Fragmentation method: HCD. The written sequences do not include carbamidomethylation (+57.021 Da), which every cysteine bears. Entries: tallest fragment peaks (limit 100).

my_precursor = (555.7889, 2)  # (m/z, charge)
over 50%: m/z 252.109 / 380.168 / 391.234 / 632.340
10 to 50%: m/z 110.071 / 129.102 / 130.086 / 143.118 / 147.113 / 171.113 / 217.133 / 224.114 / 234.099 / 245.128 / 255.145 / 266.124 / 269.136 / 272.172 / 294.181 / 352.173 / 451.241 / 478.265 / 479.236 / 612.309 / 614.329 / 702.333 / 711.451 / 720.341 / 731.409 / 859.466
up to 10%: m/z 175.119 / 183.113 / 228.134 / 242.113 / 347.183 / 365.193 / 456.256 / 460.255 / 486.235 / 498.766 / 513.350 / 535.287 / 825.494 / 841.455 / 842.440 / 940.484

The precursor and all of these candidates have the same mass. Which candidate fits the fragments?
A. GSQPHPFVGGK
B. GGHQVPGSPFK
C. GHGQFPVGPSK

Pick B, GGHQVPGSPFK. Series b and y, matched ions: 1 for A, 13 for B and 5 for C.

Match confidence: 0.99
Labelled peaks: {"632.340": "y6", "380.168": "b4", "391.234": "y3", "252.109": "b3", "479.236": "b5", "110.071": "immonium H", "731.409": "y7", "129.102": "y1-H2O", "147.113": "y1", "234.099": "b3-H2O", "130.086": "y1-NH3", "217.133": "int PF-CO", "294.181": "y2", "266.124": "int HQ", "720.341": "b8", "614.329": "y6-H2O", "451.241": "a5", "702.333": "b8-H2O", "245.128": "int PF", "478.265": "y4", "352.173": "a4", "859.466": "y8", "224.114": "a3", "498.766": "y9(2+)", "842.440": "y8-NH3", "242.113": "int PGS", "228.134": "int QV", "535.287": "y5", "365.193": "int HQV", "460.255": "y4-H2O", "841.455": "y8-H2O", "486.235": "int PGSPF"}